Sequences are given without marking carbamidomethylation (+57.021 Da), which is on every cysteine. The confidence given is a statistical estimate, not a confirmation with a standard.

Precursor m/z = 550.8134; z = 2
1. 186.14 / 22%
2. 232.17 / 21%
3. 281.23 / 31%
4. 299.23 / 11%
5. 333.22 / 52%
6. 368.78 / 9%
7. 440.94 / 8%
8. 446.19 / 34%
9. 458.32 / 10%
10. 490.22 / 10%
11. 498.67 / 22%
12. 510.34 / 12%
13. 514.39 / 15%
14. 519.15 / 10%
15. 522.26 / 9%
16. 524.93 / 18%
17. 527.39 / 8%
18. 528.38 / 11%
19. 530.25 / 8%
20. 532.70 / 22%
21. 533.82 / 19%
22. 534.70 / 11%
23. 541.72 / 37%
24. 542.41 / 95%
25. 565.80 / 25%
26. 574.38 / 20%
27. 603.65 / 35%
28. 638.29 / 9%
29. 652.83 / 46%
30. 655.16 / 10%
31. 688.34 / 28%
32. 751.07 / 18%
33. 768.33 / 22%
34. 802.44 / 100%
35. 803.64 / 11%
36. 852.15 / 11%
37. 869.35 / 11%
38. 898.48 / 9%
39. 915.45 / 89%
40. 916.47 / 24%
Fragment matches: 186.14 is b2, 232.17 is y2, 281.23 is b3-H2O, 299.23 is b3, 333.22 is y3, 446.19 is y4, 458.32 is y8 2+, 510.34 is b5-NH3, 522.26 is y9 2+, 527.39 is b5, 541.72 is parent-H2O 2+, 574.38 is y5, 638.29 is b6-NH3, 688.34 is y6, 768.33 is b7, 802.44 is y7, 869.35 is b8, 898.48 is y8-NH3 or a9, 915.45 is y8, 916.47 is y8 isotope
Leading candidate: GKLNNQITGR [99%]
Modifications: none | Elemental formula: C45H81N17O15 | Precursor error: +2.2 ppm | Explained intensity: 57% | Protein: Phosphoribosylaminoimidazole-succinocarboxamide synthase (purC, A0A2T5IIL1) | Species: Trichococcus patagoniensis | Order not shown by the fragments: G9-R10

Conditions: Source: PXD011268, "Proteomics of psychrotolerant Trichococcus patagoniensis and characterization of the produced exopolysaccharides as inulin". The analysed material came from Trichococcus patagoniensis. The sample: strain: DSM 18806T; material: cells; treatment: growth at 30 °C; extract: French press lysate, in-gel tryptic digest; fraction: gel slice c. Enzyme: trypsin. Acquired on LTQ Orbitrap with CID. Expect fragment mass errors of up to 0.5 m/z.